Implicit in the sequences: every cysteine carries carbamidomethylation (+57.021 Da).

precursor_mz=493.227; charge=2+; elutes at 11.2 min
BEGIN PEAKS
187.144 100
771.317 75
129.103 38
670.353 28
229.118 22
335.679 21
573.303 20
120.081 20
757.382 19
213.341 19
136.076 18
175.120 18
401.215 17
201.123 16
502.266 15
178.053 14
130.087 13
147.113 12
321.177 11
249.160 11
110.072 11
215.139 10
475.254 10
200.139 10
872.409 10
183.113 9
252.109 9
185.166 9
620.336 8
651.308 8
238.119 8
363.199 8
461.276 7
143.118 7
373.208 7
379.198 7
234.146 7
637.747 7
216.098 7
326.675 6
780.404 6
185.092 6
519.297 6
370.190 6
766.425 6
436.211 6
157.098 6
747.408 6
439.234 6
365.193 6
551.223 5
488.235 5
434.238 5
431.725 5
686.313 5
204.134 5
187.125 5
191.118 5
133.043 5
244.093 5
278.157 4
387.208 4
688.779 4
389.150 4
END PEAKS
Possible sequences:
* TIGYDDSSK	0.99
Theoretical neutral mass: 984.4400 Da; Cleavages seen: 5 of 8; Source protein: S-adenosylmethionine synthase (mat2al, Q1RLT0); Taxon: Danio rerio
Annotated peaks: 129.103 is y1-H2O, 130.087 is y1-NH3, 136.076 is imm. Y, 147.113 is y1, 187.144 is a2, 215.139 is b2, 234.146 is y2, 321.177 is y3, 436.211 is y4, 771.317 is y7
Likely interfering peptide: LDSPATPER, charge 2, m/z 493.25; its peaks: 175.120 is y1, 229.118 is b2, 401.215 is y3, 502.266 is y4, 573.303 is y5, 670.353 is y6, 757.382 is y7, 872.409 is y8

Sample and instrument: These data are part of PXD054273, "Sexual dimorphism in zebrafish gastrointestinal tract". Source organism: Danio rerio. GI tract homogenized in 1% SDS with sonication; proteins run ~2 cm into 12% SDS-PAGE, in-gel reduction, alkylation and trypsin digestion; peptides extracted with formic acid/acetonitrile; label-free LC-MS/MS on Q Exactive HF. Conditions of this sample: material: gastrointestinal tract. The proteins had been digested by trypsin. MS2 spectra: HCD, acquired on Q Exactive HF.